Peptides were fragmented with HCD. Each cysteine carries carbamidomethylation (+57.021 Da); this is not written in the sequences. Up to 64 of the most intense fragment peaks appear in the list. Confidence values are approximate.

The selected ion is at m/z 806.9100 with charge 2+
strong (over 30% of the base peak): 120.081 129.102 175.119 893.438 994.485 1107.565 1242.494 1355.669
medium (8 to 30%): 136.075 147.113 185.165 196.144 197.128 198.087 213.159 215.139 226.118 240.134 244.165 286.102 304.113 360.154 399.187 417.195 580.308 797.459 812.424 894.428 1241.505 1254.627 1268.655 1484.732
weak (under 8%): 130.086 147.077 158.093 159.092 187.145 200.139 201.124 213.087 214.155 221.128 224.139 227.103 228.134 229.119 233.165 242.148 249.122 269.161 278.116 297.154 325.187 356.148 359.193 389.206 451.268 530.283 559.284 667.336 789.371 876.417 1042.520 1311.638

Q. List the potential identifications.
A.
- KETFLTSPEELYR 99%

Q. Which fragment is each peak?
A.
- 175.119: y(1) +R
- 451.268: y(3) +LY
- 580.308: y(4) +E
- 893.438: y(7) +SPE
- 994.485: y(8) +T
- 1107.565: y(9) +L
- 1254.627: y(10) +F
- 1355.669: y(11) +T
- 1484.732: y(12) +E
- 359.193: b(3) +KET
- 158.093: y(1)-17
- 789.371: y(6)-17
- 876.417: y(7)-17
- 240.134: b(2)-18
- 187.145: int(LT-28)
- 197.128: int(LT-18)
- 215.139: int(LT)
- 221.128: int(TF-28)
- 227.103: int(PE)
- 249.122: int(TF)
- 356.148: int(PEE)
- 120.081: imm F
- 136.075: imm Y

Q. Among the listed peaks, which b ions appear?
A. b3.

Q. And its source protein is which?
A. Activator of 90 kDa heat shock protein ATPase homolog 1 (AHSA1, O95433), residues 212 to 224.